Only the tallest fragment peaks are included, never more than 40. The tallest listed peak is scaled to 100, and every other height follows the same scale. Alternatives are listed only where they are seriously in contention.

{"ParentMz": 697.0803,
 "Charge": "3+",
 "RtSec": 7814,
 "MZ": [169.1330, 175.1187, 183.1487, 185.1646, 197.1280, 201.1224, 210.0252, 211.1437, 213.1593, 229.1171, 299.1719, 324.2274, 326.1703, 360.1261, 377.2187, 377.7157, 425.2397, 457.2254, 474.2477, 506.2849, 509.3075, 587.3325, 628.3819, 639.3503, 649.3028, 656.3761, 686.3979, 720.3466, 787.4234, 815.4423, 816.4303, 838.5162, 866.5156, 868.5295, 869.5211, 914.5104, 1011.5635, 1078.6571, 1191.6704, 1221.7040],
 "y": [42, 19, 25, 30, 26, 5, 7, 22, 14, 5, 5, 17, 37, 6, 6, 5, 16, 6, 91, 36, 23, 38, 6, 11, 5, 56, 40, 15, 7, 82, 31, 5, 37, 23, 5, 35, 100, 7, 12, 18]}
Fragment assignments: 175.1187: y1, 474.2477: y4, 587.3325: y5, 686.3979: y6, 815.4423: y7, 914.5104: y8, 1011.5635: y9, 506.2849: y9(2+), 1221.7040: y11, 213.1593: b2, 868.5295: b8, 1078.6571: b10, 457.2254: y4-NH3, 229.1171: y4-NH3(2+), 185.1646: a2, 169.1330: int VP-CO, 183.1487: int PI-CO, 197.1280: int VP, 211.1437: int PI, 299.1719: int LGQ, 324.2274: int PIL, 326.1703: int PVE, 425.2397: int PVEV, 509.3075: int PILGQ, 656.3761: int PILGQF
ID: LVPILGQFPLPVEVIPMAR
Confidence: 0.99
Elemental formula: C100H165N23O23S; Calculated monoisotopic mass: 2088.2169 Da; Share of listed intensity explained: 83%; Backbone bonds with an ion: 9 of 18; Order taken from the database: L1-V2, P3-F8, P9-L10, P16-A18

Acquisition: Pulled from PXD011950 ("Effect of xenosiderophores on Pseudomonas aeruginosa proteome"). Material from Pseudomonas aeruginosa PAO1 was analysed. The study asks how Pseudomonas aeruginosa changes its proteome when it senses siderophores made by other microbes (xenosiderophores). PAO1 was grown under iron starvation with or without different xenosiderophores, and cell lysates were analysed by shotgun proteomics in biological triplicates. Conditions of this sample: strain: PAO1; material: cell lysate; medium: iron-starvation medium. Enzyme: trypsin. Tandem mass spectra were obtained on Q Exactive.